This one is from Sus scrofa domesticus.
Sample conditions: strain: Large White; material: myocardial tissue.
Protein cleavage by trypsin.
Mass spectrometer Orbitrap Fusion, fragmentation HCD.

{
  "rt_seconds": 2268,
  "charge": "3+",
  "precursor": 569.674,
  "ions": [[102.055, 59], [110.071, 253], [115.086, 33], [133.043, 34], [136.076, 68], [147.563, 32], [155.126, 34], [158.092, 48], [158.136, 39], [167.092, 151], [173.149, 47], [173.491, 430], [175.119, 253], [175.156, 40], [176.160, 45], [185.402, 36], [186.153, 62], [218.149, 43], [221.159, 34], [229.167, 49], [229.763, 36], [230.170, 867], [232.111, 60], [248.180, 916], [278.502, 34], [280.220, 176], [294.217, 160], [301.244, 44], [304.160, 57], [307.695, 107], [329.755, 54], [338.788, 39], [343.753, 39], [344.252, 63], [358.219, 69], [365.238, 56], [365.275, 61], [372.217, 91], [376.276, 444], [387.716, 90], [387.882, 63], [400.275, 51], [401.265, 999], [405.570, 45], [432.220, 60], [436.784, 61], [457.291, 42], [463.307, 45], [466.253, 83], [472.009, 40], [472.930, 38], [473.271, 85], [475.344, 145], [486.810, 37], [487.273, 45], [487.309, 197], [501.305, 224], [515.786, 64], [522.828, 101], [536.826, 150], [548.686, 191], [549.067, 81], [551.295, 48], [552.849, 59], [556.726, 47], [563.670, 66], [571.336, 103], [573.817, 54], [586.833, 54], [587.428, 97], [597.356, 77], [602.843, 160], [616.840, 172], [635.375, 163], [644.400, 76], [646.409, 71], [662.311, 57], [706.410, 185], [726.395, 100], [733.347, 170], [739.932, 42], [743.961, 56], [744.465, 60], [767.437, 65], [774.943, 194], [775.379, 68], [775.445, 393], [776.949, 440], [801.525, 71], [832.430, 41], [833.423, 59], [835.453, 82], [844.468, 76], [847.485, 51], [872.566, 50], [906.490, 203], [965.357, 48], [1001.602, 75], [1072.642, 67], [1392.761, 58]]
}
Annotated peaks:
376.276 y1
475.344 y2
635.375 y3
706.410 y4
835.453 y5
906.490 y6
587.428 b1
294.217 b1++
343.753 b2++
801.525 b3
401.265 b3++
872.566 b4
436.784 b4++
1001.602 b5
501.305 b5++
1072.642 b6
536.826 b6++
616.840 b7++
563.670 prec-H2O+++
102.055 immonium E
133.043 immonium C(cam)
230.170 cleaved tag
Assignment: [TMT6plex]-K[TMT6plex]VN[Deamidated]AEAC[Carbamidomethyl]VK[TMT6plex], 0.99
Theoretical neutral mass: 1706.0005 Da
Intensity explained: 37%
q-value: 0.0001
Neutral mass: 1706.000 Da
Stretches of unproven order: none